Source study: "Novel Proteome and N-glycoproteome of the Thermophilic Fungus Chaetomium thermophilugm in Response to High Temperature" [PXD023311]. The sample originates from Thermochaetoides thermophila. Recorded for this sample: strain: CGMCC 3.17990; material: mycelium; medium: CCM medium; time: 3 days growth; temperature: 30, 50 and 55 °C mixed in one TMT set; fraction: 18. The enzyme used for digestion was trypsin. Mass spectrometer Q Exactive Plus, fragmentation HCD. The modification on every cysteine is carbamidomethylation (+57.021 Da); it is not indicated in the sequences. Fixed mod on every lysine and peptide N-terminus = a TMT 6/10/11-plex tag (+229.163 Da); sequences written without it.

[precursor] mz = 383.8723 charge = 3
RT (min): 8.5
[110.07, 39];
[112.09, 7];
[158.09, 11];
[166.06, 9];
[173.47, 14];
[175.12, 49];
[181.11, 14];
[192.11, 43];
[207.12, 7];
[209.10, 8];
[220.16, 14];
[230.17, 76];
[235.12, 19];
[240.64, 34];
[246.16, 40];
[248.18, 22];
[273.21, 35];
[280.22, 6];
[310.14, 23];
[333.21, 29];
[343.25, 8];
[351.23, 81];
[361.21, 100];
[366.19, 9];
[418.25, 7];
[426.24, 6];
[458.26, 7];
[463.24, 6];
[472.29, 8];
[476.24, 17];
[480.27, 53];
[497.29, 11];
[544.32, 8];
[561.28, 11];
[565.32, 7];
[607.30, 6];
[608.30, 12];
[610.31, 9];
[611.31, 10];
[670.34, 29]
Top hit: MPPDPHAR
Confidence: secure
Molecular formula: C47[13C]4H81N14[15N]O13S
Error: -1.1 ppm
Share of listed intensity explained: 67%
Bonds covered: 6 of 7
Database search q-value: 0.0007
Source protein: Small ribosomal subunit protein uS5m (CTHT_0005690, G0RY75)
Organism: Chaetomium thermophilum
Precursor neutral mass: 1148.595 Da
Annotation:
ion	m/z
b1	361.21
whole tag	230.17
y4	480.27
y1	175.12
y3^2+	192.11
y2	246.16
imm(H)	110.07
y4^2+	240.64
b4	670.34
a1	333.21
internal-PPD	310.14
internal-PH	235.12
internal-HA-28	181.11
y1-17	158.09
y3-17	366.19
internal-HA	209.10
b2	458.26
imm(R-17)	112.09
internal-PH-28	207.12
y4-17	463.24